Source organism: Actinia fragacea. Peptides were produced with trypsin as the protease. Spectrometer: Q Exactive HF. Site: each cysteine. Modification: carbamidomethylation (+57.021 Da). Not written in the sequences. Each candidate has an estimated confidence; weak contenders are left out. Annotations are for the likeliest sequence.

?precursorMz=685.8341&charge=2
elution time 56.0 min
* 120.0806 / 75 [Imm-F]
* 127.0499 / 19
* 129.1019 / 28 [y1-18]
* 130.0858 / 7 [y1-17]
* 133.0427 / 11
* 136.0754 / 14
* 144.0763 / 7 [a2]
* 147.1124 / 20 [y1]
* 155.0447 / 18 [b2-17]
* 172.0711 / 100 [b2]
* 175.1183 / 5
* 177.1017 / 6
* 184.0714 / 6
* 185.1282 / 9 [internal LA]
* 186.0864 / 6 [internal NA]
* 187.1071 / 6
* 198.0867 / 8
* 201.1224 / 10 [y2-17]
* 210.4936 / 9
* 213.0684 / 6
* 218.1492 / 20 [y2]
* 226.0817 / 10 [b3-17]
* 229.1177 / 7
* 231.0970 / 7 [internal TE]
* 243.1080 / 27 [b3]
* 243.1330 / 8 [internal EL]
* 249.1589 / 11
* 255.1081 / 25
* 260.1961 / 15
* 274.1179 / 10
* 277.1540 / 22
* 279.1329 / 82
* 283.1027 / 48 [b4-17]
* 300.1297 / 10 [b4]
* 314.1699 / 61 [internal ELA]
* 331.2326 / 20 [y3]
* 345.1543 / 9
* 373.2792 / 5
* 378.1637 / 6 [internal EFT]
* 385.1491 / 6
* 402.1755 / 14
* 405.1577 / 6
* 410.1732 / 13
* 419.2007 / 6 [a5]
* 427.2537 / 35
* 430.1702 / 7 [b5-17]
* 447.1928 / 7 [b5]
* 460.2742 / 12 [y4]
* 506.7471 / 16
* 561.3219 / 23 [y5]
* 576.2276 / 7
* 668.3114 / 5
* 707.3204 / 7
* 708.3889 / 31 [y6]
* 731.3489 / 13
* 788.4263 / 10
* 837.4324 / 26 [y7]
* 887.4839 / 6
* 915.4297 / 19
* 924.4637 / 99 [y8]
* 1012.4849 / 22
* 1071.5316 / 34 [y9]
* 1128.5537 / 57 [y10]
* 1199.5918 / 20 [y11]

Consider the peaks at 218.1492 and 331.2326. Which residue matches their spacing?
Taking the difference yields 113.0834, in agreement with leucine or isoleucine (L/I), residue mass 113.0841.

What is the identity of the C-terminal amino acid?
K, that is, lysine.

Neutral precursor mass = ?
First m/z − 1.00728, then × 2: 1369.654 Da.

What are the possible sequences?
GNAGFSEFTELAK, 99%

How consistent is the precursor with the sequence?
Calc. m/z 685.8330, error +1.6 ppm.